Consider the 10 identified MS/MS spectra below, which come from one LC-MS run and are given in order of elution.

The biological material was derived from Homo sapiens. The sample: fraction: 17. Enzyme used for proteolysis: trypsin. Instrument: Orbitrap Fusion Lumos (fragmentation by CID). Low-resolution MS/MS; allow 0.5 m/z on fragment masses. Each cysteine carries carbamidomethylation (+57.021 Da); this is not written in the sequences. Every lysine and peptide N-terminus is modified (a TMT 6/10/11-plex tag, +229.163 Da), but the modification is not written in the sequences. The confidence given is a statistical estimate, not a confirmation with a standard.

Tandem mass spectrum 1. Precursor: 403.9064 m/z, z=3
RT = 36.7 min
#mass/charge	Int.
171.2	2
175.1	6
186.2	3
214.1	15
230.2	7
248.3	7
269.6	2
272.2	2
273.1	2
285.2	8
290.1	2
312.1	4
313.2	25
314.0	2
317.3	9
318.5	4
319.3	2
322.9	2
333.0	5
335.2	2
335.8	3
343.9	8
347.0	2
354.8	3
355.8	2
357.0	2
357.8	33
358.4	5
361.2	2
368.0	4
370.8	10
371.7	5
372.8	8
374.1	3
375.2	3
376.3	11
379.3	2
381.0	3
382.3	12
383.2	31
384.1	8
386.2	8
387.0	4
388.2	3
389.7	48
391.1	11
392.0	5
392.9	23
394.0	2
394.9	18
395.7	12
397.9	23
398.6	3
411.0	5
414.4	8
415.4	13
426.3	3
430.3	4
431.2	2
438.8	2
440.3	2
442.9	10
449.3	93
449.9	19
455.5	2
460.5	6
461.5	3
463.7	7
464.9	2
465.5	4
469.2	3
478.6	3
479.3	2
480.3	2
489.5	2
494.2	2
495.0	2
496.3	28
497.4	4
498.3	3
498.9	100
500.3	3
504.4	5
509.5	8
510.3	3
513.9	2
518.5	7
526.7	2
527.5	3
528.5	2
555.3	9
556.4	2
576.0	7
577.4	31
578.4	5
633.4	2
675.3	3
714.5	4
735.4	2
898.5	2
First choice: TVFHLAHR
How sure: 99%
Stretches of unproven order: T1-V2
Annotated peaks:
| m/z | ion |
|---|---|
| 175.1 | y_1 |
| 312.1 | y_2 |
| 383.2 | y_3 |
| 496.3 | y_4 |
| 633.4 | y_5 |
| 317.3 | y_5++ |
| 391.1 | y_6++ |
| 430.3 | b_2 |
| 577.4 | b_3 |
| 714.5 | b_4 |
| 357.8 | b_4++ |
| 414.4 | b_5++ |
| 898.5 | b_6 |
| 449.9 | b_6++ |
| 397.9 | prec-H2O+++ |
| 384.1 | y_3 isotope |
| 497.4 | y_4 isotope |
| 578.4 | b_3 isotope |

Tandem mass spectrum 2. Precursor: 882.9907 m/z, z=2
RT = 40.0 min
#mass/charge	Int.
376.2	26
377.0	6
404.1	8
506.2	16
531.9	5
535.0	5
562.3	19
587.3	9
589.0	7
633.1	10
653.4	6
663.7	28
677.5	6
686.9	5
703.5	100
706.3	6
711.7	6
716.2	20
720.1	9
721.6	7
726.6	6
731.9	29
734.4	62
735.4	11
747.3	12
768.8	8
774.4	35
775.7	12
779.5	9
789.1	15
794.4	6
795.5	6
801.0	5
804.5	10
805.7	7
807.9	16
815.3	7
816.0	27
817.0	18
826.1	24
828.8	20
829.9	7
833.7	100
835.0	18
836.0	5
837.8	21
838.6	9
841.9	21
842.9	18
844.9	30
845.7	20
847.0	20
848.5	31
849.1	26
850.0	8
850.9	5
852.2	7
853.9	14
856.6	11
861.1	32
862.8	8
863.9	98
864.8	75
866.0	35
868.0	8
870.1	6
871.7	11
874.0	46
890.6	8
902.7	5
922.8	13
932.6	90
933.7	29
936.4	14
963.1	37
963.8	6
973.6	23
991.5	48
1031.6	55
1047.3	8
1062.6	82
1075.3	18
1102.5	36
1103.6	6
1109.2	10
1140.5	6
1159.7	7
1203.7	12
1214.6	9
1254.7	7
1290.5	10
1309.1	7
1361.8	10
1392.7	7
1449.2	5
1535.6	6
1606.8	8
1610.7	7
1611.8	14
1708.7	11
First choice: SSASTAVSAAPTEK
How sure: 99%
Stretches of unproven order: S1-S2, S8-A9, T12-K14
Annotated peaks:
| m/z | ion |
|---|---|
| 703.5 | y_4 |
| 774.4 | y_5 |
| 932.6 | y_7 |
| 1031.6 | y_8 |
| 1102.5 | y_9 |
| 1203.7 | y_10 |
| 1290.5 | y_11 |
| 1361.8 | y_12 |
| 404.1 | b_2 |
| 562.3 | b_4 |
| 734.4 | b_6 |
| 833.7 | b_7 |
| 991.5 | b_9 |
| 1062.6 | b_10 |
| 1159.7 | b_11 |
| 815.3 | b_7-H2O |
| 973.6 | b_9-H2O |
| 706.3 | a_6 |
| 376.2 | y_1 or a_2 |
| 874.0 | prec-H2O++ |
| 735.4 | b_6 isotope |
| 933.7 | y_7 isotope |
| 1103.6 | y_9 isotope |

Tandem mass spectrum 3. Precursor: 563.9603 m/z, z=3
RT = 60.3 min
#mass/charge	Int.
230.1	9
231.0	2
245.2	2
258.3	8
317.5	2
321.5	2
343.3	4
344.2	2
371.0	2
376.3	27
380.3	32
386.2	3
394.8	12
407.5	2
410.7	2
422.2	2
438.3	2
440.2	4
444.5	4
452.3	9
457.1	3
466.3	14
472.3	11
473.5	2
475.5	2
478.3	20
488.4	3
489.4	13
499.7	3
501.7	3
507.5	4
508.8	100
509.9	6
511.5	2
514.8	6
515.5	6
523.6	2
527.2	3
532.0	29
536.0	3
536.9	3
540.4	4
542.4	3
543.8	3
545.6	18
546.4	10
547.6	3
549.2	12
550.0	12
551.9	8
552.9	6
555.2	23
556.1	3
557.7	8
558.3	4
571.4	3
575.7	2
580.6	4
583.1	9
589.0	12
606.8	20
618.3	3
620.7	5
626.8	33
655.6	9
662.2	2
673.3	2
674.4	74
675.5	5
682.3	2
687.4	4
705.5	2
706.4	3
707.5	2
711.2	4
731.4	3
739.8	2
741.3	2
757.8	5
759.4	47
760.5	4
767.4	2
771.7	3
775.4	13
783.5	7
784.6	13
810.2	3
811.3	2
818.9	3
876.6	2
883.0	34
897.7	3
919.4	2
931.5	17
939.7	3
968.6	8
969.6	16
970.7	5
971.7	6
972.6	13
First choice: TLTEPCPLASESR
How sure: 99%
Stretches of unproven order: T1-E4, P7-L8, S10-R13
Annotated peaks:
| m/z | ion |
|---|---|
| 478.3 | y_4 |
| 549.2 | y_5 |
| 759.4 | y_7 |
| 380.3 | y_7++ |
| 919.4 | y_8 |
| 508.8 | y_9++ |
| 674.4 | b_4 |
| 931.5 | b_6 |
| 466.3 | b_6++ |
| 606.8 | b_9++ |
| 675.5 | b_4 isotope |
| 760.5 | y_7 isotope |

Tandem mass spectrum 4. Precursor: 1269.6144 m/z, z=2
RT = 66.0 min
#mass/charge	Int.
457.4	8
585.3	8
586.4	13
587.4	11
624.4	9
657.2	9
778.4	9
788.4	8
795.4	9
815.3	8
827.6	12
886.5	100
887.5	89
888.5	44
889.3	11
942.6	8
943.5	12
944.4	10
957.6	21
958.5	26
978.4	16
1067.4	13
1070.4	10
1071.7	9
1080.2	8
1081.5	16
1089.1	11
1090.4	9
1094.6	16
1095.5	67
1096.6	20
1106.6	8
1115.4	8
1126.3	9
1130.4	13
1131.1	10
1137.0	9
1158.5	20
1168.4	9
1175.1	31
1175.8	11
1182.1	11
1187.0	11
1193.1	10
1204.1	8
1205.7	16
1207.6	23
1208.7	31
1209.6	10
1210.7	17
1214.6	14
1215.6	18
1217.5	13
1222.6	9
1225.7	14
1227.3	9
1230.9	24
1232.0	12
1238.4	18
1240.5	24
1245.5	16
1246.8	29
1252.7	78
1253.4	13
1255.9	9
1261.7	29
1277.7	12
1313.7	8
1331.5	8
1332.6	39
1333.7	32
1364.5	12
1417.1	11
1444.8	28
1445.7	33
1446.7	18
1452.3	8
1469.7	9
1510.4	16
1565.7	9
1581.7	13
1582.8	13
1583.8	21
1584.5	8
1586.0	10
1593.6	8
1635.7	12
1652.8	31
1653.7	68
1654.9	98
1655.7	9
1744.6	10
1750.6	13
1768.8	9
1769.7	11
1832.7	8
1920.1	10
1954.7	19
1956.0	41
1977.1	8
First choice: LLEGEDAHLSSSQFSSGSQSSR
How sure: 90%
Stretches of unproven order: L1-E3, G4-D6, S15-Q19, S20-R22
Annotated peaks:
| m/z | ion |
|---|---|
| 795.4 | y_8 |
| 942.6 | y_9 |
| 1070.4 | y_10 |
| 1331.5 | y_13 |
| 1444.8 | y_14 |
| 1581.7 | y_15 |
| 1652.8 | y_16 |
| 585.3 | b_3 |
| 886.5 | b_6 |
| 957.6 | b_7 |
| 1094.6 | b_8 |
| 1207.6 | b_9 |
| 1095.5 | b_19++ |
| 778.4 | y_8-NH3 |
| 1313.7 | y_13-H2O |
| 624.4 | b_4-H2O |
| 1582.8 | y_15 isotope |

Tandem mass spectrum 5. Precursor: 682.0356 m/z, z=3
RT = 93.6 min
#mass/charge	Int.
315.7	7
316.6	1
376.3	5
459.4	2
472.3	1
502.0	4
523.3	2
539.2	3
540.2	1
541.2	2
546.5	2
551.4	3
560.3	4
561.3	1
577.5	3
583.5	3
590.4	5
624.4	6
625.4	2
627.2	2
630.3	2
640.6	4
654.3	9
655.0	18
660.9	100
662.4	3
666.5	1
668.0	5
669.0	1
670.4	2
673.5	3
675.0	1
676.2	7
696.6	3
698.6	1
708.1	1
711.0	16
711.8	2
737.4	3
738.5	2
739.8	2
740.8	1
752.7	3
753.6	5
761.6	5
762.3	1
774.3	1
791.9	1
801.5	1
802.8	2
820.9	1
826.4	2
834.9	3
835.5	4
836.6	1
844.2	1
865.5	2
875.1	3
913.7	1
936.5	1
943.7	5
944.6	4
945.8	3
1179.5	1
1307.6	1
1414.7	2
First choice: ERDFPSFAQLTM[Oxidation]K
How sure: 99%
Stretches of unproven order: E1-D3, F4-A8
Annotated peaks:
| m/z | ion |
|---|---|
| 376.3 | y_1 |
| 523.3 | y_2 |
| 624.4 | y_3 |
| 737.4 | y_4 |
| 865.5 | y_5 |
| 630.3 | b_3 |
| 315.7 | b_3++ |
| 590.4 | b_8++ |
| 654.3 | b_9++ |
| 711.0 | b_10++ |
| 761.6 | b_11++ |
| 676.2 | prec-H2O+++ |
| 625.4 | y_3 isotope |
| 738.5 | y_4 isotope |

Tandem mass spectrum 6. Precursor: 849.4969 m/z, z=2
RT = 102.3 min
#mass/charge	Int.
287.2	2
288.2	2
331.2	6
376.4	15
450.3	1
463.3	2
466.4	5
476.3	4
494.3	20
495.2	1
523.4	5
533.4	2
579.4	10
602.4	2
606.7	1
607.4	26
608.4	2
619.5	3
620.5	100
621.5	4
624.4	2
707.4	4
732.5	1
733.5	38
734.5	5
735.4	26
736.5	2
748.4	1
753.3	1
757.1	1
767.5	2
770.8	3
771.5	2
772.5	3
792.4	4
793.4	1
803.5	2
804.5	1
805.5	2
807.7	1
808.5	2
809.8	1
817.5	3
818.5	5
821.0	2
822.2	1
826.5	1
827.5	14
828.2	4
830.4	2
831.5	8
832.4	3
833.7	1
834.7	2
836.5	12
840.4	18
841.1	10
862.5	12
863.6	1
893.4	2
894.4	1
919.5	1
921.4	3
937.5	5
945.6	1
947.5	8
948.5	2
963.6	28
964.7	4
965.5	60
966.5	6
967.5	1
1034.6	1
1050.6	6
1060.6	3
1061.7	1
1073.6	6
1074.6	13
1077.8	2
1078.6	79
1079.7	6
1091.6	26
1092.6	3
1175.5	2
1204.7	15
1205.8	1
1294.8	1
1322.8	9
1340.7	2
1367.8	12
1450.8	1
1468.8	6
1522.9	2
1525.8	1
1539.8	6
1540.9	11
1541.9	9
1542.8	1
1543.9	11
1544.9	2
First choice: TYIQTELPFK
How sure: 99%
Stretches of unproven order: none
Annotated peaks:
| m/z | ion |
|---|---|
| 376.4 | y_1 |
| 523.4 | y_2 |
| 620.5 | y_3 |
| 733.5 | y_4 |
| 862.5 | y_5 |
| 963.6 | y_6 |
| 1091.6 | y_7 |
| 1204.7 | y_8 |
| 1367.8 | y_9 |
| 331.2 | b_1 |
| 494.3 | b_2 |
| 607.4 | b_3 |
| 735.4 | b_4 |
| 836.5 | b_5 |
| 965.5 | b_6 |
| 1078.6 | b_7 |
| 1322.8 | b_9 |
| 1073.6 | y_7-H2O |
| 1074.6 | y_7-NH3 |
| 476.3 | b_2-H2O |
| 818.5 | b_5-H2O |
| 947.5 | b_6-H2O |
| 1060.6 | b_7-H2O |
| 466.4 | a_2 |
| 579.4 | a_3 |
| 707.4 | a_4 |
| 937.5 | a_6 |
| 1050.6 | a_7 |
| 840.4 | prec-H2O++ |
| 495.2 | b_2 isotope |
| 608.4 | b_3 isotope |
| 621.5 | y_3 isotope |
| 734.5 | y_4 isotope |
| 736.5 | b_4 isotope |
| 863.6 | y_5 isotope |
| 964.7 | y_6 isotope |
| 966.5 | b_6 isotope |
| 1061.7 | b_7-H2O isotope |
| 1079.7 | b_7 isotope |
| 1092.6 | y_7 isotope |
| 1205.8 | y_8 isotope |

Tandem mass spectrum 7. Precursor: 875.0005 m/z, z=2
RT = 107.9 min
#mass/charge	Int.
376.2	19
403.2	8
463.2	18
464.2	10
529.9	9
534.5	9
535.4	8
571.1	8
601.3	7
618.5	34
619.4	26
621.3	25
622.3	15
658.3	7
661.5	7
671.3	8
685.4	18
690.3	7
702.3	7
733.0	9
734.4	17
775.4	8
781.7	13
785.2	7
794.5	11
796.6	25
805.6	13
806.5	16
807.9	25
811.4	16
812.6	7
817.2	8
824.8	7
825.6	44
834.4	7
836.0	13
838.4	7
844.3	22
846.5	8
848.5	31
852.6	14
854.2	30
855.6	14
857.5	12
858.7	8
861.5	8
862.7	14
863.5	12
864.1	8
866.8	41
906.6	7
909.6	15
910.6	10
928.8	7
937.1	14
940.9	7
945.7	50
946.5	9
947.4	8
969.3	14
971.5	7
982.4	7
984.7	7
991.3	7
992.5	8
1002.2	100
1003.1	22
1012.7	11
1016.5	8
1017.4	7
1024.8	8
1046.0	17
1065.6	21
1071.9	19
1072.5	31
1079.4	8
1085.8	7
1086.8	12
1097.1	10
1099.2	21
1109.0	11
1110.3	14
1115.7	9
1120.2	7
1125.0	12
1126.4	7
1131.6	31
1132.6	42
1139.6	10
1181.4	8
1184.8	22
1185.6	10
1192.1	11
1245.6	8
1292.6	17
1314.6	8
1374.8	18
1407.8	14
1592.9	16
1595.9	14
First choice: LGNFNLQDIEK
How sure: 90%
Stretches of unproven order: L1-F4, I9-E10
Annotated peaks:
| m/z | ion |
|---|---|
| 376.2 | y_1 |
| 618.5 | y_3 |
| 861.5 | y_5 |
| 661.5 | b_4 |
| 775.4 | b_5 |
| 1016.5 | b_7 |
| 1131.6 | b_8 |
| 601.3 | y_3-NH3 |
| 866.8 | prec-NH3++ |

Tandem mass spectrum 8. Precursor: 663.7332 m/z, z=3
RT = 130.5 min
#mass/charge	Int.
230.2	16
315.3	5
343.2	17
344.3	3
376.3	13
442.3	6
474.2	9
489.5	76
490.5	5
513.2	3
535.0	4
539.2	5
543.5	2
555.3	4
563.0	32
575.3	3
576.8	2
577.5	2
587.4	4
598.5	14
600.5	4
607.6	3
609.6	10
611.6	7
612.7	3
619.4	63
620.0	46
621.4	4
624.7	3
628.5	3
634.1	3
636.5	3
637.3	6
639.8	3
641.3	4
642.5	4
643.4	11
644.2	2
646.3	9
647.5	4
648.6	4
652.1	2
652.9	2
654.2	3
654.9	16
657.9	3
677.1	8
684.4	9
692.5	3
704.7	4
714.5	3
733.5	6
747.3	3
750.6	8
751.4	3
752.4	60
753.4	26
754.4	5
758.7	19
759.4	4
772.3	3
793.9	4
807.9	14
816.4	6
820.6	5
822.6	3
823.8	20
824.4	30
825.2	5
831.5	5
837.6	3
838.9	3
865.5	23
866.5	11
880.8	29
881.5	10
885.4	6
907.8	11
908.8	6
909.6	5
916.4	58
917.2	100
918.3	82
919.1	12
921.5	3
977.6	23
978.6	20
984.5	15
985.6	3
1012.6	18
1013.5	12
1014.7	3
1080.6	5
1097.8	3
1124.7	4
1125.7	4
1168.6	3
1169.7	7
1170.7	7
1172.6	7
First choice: IMYDIFPFKK
How sure: 99%
Stretches of unproven order: none
Annotated peaks:
| m/z | ion |
|---|---|
| 376.3 | y_1 |
| 733.5 | y_2 |
| 880.8 | y_3 |
| 977.6 | y_4 |
| 489.5 | y_4++ |
| 1124.7 | y_5 |
| 563.0 | y_5++ |
| 758.7 | y_8++ |
| 824.4 | y_9++ |
| 343.2 | b_1 |
| 474.2 | b_2 |
| 637.3 | b_3 |
| 752.4 | b_4 |
| 865.5 | b_5 |
| 1012.6 | b_6 |
| 555.3 | b_7++ |
| 807.9 | b_9++ |
| 315.3 | a_1 |
| 619.4 | y_6++ or b_3-H2O |
| 753.4 | b_4 isotope |
| 866.5 | b_5 isotope |
| 1013.5 | b_6 isotope |

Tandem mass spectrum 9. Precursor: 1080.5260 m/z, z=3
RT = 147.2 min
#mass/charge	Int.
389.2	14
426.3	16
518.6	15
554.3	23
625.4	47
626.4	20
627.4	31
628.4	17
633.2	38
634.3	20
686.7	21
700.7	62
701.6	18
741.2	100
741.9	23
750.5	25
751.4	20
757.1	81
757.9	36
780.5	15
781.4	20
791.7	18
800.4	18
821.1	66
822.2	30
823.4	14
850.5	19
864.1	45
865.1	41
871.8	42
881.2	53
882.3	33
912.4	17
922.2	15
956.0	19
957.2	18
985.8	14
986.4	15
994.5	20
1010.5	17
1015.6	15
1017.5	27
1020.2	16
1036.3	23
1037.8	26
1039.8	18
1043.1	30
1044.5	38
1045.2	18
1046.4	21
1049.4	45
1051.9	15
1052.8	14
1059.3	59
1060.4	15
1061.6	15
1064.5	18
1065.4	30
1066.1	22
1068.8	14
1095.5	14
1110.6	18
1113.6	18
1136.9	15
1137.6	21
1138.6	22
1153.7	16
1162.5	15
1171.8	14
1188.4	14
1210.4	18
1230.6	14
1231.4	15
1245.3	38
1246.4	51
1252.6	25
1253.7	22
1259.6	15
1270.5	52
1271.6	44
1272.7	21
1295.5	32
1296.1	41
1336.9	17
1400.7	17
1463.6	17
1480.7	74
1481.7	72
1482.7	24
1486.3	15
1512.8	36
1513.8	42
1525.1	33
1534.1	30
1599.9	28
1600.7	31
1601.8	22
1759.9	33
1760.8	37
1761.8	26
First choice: PVQAPQWTDFLSCPICTQTFDETIR
How sure: 99%
Stretches of unproven order: P1-V2, W7-T8, F10-L11, P14-I15, T17-Q18, D21-E22, T23-R25
Annotated peaks:
| m/z | ion |
|---|---|
| 389.2 | y_3 |
| 633.2 | y_5 |
| 881.2 | y_7 |
| 1110.6 | y_9 |
| 1270.5 | y_10 |
| 1480.7 | y_12 |
| 741.2 | y_12++ |
| 821.1 | y_13++ |
| 864.1 | y_14++ |
| 994.5 | y_16++ |
| 1051.9 | y_17++ |
| 1259.6 | y_20++ |
| 426.3 | b_2 |
| 554.3 | b_3 |
| 625.4 | b_4 |
| 850.5 | b_6 |
| 1137.6 | b_8 |
| 1252.6 | b_9 |
| 1512.8 | b_11 |
| 1599.9 | b_12 |
| 800.4 | b_12++ |
| 1759.9 | b_13 |
| 1065.4 | b_16++ |
| 1230.6 | b_19++ |
| 1463.6 | y_12-NH3 |
| 626.4 | b_4 isotope |
| 634.3 | y_5 isotope |
| 882.3 | y_7 isotope |
| 1253.7 | b_9 isotope |
| 1271.6 | y_10 isotope |
| 1481.7 | y_12 isotope |
| 1513.8 | b_11 isotope |
| 1600.7 | b_12 isotope |
| 1760.8 | b_13 isotope |

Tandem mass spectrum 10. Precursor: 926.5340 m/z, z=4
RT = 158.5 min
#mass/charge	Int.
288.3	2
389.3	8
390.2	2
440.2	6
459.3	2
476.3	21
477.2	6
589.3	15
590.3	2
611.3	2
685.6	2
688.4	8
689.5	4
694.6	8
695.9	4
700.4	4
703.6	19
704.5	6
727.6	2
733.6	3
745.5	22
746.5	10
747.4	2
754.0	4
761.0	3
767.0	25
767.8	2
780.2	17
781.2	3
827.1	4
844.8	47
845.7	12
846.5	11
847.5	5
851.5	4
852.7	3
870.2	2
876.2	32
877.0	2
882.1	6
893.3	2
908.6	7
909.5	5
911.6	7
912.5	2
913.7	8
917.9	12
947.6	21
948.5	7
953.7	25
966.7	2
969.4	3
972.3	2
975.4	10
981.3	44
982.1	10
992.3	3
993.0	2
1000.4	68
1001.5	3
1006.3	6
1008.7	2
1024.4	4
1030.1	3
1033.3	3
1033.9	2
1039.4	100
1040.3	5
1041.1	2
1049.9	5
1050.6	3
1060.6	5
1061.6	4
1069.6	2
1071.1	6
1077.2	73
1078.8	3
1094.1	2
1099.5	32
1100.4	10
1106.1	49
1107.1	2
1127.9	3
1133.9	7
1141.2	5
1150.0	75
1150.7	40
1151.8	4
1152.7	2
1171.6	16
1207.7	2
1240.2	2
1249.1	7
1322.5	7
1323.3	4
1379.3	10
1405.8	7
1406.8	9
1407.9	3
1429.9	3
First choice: VVYIFGPPVKEPPTDVTPTFLTTGVLSTLR
How sure: 99%
Stretches of unproven order: V1-F5, P7-K10, T14-V16, P18-T19, L29-R30
Annotated peaks:
| m/z | ion |
|---|---|
| 288.3 | y_2 |
| 389.3 | y_3 |
| 476.3 | y_4 |
| 589.3 | y_5 |
| 688.4 | y_6 |
| 745.5 | y_7 |
| 846.5 | y_8 |
| 947.6 | y_9 |
| 1060.6 | y_10 |
| 1207.7 | y_11 |
| 1405.8 | y_13 |
| 703.6 | y_13++ |
| 911.6 | y_17++ |
| 851.5 | b_5 |
| 908.6 | b_6 |
| 780.2 | b_10++ |
| 844.8 | b_11++ |
| 1099.5 | b_16++ |
| 1150.0 | b_17++ |
| 459.3 | y_4-NH3 |
| 390.2 | y_3 isotope |
| 477.2 | y_4 isotope |
| 590.3 | y_5 isotope |
| 689.5 | y_6 isotope |
| 746.5 | y_7 isotope |
| 847.5 | y_8 isotope |
| 909.5 | b_6 isotope |
| 948.5 | y_9 isotope |
| 1061.6 | y_10 isotope |